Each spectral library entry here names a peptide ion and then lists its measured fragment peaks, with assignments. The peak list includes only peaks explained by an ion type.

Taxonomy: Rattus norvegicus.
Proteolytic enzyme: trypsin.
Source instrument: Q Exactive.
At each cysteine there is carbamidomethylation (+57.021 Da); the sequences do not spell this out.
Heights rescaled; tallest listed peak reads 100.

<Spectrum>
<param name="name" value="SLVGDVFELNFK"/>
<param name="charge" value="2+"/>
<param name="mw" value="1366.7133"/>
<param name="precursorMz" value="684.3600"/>
<MZ>120.0801 129.1025 130.0862 147.1127 173.1279 201.1222 272.1241 294.1802 408.2274 521.3135 650.3531 797.4163 896.4958 942.5042 1011.5201 1068.5400 1167.5931</MZ>
<h>56 29 12 19 100 59 22 14 17 12 15 24 8 10 9 28 13</h>
<assignment>"F immonium" "y1-H2O+" "y1-NH3+" "y1+" "a2+" "b2+" "int VGD" "y2+" "y3+" "y4+" "y5+" "y6+" "y7+" "b9-H2O+" "y8+" "y9+" "y10+"</assignment>
</Spectrum>
Probability: 99%

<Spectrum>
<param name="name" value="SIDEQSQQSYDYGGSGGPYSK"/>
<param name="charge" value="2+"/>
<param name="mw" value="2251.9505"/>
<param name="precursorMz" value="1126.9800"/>
<MZ>173.1283 201.1227 216.0976 217.0804 234.1463 245.0754 316.1482 344.1571 355.1276 373.1365 445.1966 494.2641 551.2875 555.2382 608.2987 695.3289 752.3630 809.3680 972.4422 1087.4546 1250.5360 1337.5654 1448.5896 1465.6333 1680.7155</MZ>
<h>83 28 14 15 30 84 37 12 30 69 27 41 45 12 40 32 39 100 77 69 38 95 34 40 46</h>
<assignment>"a2+" "b2+" "int QS" "int DE-CO" "y2+" "int DE" "b3+" "int QSQ" "int DEQ-H2O" "int DEQ" "b4+" "y4+" "y5+" "b5-H2O+" "y6+" "y7+" "y8+" "y9+" "y10+" "y11+" "y12+" "y13+" "y14-NH3+" "y14+" "y16+"</assignment>
</Spectrum>
Probability: 99%

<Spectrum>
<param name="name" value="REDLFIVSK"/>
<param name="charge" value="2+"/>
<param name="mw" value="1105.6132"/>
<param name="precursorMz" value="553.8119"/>
<MZ>120.0806 129.1028 130.0866 147.1132 215.1394 216.1331 233.1638 234.1463 261.1611 333.2133 401.1732 514.2607 661.3336 774.4093 845.4835 873.4756 932.5129</MZ>
<h>100 56 32 46 12 18 62 57 18 13 18 21 67 79 25 21 9</h>
<assignment>"F immonium" "y1-H2O+" "y1-NH3+" "y1+" "y4-NH3++" "y2-H2O+" "int LF-CO" "y2+" "int LF" "y3+" "b3+" "b4+" "b5+" "b6+" "a7+" "b7+" "y8-H2O+"</assignment>
</Spectrum>
Probability: 85%